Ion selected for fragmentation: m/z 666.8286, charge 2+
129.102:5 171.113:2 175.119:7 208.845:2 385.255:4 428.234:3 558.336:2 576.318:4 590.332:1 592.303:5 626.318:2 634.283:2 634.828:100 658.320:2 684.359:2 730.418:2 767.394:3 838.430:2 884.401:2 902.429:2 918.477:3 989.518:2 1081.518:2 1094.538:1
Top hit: VANEAM(+15.99)C(+57.02)RPIR - probable, 90%
Mods: oxidation on M6 and carbamidomethylation on C7 | Error: -0.9 ppm | Cleavages seen: 3 of 10 | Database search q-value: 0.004 | Protein match: 5-oxoprolinase (OPLAH, O14841) | Residues: 460-470 | Precursor neutral mass: 1331.643 Da
What each peak is: y1 175.119, y3 385.255, b2 171.113, y5-NH3 684.359, y7-NH3 902.429, b8-CH4SO 884.401, b10-CH4SO 1094.538, parent-CH4SO++ 634.828, parent-NH3++ 658.320

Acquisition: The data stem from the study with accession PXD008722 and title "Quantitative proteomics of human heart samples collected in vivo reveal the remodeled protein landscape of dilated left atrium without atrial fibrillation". The sample material stems from Homo sapiens. Experimental condition: material: right atrium biopsy; clinical group: mitral valve regurgitation; fraction: 9. Proteins were proteolysed with trypsin. Acquired on Q Exactive with HCD.